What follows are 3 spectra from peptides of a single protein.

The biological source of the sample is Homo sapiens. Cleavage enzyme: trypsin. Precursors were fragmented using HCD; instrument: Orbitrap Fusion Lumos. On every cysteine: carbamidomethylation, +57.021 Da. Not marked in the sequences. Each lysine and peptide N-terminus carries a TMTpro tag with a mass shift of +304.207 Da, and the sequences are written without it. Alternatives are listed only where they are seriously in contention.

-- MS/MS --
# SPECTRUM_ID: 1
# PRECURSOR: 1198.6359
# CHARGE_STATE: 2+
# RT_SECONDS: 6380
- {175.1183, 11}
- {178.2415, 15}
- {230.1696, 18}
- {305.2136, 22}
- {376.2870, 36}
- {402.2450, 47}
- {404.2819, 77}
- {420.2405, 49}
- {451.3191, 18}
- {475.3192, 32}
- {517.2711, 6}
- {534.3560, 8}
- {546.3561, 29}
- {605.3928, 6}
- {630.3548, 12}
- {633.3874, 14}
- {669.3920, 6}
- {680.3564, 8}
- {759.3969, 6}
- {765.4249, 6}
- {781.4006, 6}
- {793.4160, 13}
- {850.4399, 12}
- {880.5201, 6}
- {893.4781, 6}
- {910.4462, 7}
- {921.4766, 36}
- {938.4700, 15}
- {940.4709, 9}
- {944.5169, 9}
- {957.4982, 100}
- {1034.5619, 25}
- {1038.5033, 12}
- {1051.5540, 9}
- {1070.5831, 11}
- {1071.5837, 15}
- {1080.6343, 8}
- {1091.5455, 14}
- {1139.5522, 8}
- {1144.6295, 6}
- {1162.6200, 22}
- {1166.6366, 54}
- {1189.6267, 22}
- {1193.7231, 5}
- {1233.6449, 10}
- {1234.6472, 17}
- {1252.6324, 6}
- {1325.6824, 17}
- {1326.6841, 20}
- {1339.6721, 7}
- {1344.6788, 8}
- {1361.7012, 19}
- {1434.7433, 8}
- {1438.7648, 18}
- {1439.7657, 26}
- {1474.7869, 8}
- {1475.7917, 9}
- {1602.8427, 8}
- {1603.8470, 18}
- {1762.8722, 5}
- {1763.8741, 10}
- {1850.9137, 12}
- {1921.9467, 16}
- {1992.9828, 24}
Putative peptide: DPYTEQTISLFQAM(+15.99)K
Conf.: near certain, 99%
Labelled peaks: 305.2136 (whole tag); 420.2405 (b1); 451.3191 (y1); 534.3560 (y2-64); 605.3928 (y3-64); 669.3920 (y3); 680.3564 (b3); 781.4006 (b4); 850.4399 (y12-17^2); 880.5201 (y5-64); 910.4462 (b5); 944.5169 (y5); 1038.5033 (b6); 1080.6343 (y7-64); 1139.5522 (b7); 1144.6295 (y7); 1166.6366 (p-64^2); 1189.6267 (p-18^2); 1193.7231 (y8-64); 1252.6324 (b8); 1339.6721 (b9); 1434.7433 (b10-18)
Probable second peptide in the scan: VAASCGAIQYIPTELDQVR [z=2] - 175.1183 (y1); 402.2450 (y3); 475.3192 (b2); 517.2711 (y4); 546.3561 (b3); 630.3548 (y5); 633.3874 (b4); 759.3969 (y6); 793.4160 (b5); 921.4766 (b7); 957.4982 (y8); 1034.5619 (b8); 1070.5831 (y9); 1162.6200 (b9); 1233.6449 (y10); 1325.6824 (b10); 1361.7012 (y11); 1438.7648 (b11); 1474.7869 (y12); 1602.8427 (y14); 1762.8722 (y15)

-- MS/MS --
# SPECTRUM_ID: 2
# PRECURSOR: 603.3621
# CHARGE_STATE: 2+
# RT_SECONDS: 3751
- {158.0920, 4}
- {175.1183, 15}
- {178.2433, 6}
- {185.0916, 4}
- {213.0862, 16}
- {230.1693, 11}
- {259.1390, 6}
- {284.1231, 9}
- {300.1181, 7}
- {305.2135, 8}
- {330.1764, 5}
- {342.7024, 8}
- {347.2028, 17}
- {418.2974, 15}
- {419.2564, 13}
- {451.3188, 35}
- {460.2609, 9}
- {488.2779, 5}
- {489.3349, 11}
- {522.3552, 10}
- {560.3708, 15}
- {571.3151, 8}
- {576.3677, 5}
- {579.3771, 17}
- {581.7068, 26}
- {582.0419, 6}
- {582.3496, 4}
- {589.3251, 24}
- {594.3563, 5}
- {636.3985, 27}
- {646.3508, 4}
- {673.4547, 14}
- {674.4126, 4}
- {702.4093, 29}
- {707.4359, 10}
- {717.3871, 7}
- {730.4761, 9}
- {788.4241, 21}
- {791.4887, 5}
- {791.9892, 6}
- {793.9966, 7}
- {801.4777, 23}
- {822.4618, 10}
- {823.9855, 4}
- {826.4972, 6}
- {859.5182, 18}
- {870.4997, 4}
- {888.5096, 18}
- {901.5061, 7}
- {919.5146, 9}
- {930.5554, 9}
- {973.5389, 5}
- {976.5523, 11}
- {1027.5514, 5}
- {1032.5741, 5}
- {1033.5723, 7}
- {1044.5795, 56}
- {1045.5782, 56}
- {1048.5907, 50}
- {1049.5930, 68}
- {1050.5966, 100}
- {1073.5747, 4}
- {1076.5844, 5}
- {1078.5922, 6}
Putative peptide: LAAIGEATR
Conf.: near certain, 99%
Labelled peaks: 158.0920 (y1-17); 175.1183 (y1); 259.1390 (y2-17); 305.2135 (whole tag); 330.1764 (y3-17); 347.2028 (y3); 418.2974 (b1); 489.3349 (b2); 560.3708 (b3); 594.3563 (p-18^2); 646.3508 (y6); 673.4547 (b4); 717.3871 (y7); 730.4761 (b5); 788.4241 (y8); 859.5182 (b6); 930.5554 (b7)

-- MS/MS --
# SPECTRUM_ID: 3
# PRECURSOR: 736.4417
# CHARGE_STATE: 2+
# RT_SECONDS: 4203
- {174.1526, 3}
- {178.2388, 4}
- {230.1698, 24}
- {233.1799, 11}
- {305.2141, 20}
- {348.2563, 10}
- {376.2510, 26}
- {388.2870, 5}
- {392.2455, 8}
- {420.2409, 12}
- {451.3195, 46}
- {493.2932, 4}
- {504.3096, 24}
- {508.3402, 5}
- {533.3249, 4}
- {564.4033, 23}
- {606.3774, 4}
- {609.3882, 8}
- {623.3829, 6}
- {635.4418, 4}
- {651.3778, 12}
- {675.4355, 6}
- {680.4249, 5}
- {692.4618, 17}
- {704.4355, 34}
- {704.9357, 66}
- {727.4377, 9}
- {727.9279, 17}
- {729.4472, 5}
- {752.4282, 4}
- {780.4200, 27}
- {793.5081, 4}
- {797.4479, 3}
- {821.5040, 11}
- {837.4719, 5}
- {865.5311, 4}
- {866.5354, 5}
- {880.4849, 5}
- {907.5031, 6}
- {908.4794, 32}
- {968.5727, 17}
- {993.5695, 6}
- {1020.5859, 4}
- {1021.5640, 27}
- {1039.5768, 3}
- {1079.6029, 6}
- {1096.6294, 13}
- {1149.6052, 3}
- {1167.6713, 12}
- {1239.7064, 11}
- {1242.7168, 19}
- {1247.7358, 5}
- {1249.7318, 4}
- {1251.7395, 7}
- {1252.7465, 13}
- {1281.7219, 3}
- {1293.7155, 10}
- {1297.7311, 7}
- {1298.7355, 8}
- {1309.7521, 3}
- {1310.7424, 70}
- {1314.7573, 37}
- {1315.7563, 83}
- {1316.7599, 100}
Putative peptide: AQFEQLK
Conf.: near certain, 99%
Labelled peaks: 305.2141 (whole tag); 348.2563 (a1); 376.2510 (b1); 451.3195 (y1); 504.3096 (b2); 564.4033 (y2); 623.3829 (a3); 651.3778 (b3); 675.4355 (y3-17); 692.4618 (y3); 727.4377 (p-18^2); 727.9279 (p-17^2); 752.4282 (a4); 780.4200 (b4); 821.5040 (y4); 880.4849 (a5); 908.4794 (b5); 968.5727 (y5); 993.5695 (a6); 1021.5640 (b6); 1079.6029 (y6-17); 1096.6294 (y6)

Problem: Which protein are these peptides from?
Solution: Plectin (PLEC, Q15149).